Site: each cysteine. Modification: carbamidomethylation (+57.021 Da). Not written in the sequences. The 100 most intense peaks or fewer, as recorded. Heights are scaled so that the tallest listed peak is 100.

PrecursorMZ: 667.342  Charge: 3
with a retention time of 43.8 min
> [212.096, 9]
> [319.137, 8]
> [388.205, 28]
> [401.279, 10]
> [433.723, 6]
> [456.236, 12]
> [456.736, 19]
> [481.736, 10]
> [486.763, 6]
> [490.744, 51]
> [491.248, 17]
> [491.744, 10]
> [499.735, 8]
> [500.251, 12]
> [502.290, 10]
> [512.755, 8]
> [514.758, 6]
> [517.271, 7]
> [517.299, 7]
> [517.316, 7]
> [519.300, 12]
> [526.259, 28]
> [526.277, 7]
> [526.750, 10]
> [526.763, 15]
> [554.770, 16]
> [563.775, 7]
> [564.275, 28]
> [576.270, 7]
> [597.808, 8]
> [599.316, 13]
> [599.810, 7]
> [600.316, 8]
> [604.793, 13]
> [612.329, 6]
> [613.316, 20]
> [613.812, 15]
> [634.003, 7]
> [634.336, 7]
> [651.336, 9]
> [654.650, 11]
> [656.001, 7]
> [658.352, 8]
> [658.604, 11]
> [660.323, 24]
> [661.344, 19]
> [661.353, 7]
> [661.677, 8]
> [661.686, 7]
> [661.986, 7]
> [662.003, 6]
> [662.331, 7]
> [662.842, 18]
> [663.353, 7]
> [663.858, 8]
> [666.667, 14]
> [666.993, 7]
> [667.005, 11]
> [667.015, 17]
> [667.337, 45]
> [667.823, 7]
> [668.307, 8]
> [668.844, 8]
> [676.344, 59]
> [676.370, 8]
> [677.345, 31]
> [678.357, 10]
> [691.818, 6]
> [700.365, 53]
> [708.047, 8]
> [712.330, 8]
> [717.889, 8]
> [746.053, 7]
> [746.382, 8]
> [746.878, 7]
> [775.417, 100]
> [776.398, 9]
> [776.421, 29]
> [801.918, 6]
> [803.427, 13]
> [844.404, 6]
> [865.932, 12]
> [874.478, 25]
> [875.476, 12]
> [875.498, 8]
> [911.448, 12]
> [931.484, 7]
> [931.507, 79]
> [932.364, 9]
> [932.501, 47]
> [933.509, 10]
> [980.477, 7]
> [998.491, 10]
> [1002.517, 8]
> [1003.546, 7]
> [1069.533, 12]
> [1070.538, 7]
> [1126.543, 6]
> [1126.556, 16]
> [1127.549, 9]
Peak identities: y6^2+ = 388.205, y3 = 401.279, b8^2+ = 456.236, b9-H2O^2+ = 490.744, b9-H2O^2+ M+1 = 491.248, b10-H2O^2+ = 526.259, b10-NH3^2+ = 526.750, b10-H2O^2+ M+1 = 526.763, b11-H2O^2+ = 554.770, b11^2+ = 563.775, b12-NH3^2+ = 604.793, b12^2+ = 613.316, b12^2+ M+1 = 613.812, precursor-H2O^3+ = 661.344, precursor-H2O^3+ M+1 = 661.677, b13^2+ = 662.842, y5 = 676.344, y5 M+1 = 677.345, b6 = 700.365, y6 = 775.417, y6 M+1 = 776.421, y16^2+ = 865.932, y7 = 874.478, y7 M+1 = 875.476, b8 = 911.448, y8 = 931.507, b9-H2O = 980.477, b9 = 998.491, b10 = 1069.533, b10 M+1 = 1070.538, b11 = 1126.543
Leading candidate: LRVEDSPNSAGVVCDIIR, probability 0.99
Modified residues: only the fixed ones
Chemical formula: C83H142N26O29S
Bond coverage: 9 of 17
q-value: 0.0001
Protein's organism: Candidatus Lokiarchaeum
Measured neutral mass: 1999.004 Da

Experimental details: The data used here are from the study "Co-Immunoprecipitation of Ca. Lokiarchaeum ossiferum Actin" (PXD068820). Sample species: Candidatus Lokiarchaeum ossiferum. Sample details: material: formaldehyde-crosslinked cell lysate; treatment: anti-Lokiactin antibody pull-down; extract: immunoprecipitation, on-bead digest. Protein cleavage by trypsin. These spectra were measured on timsTOF HT.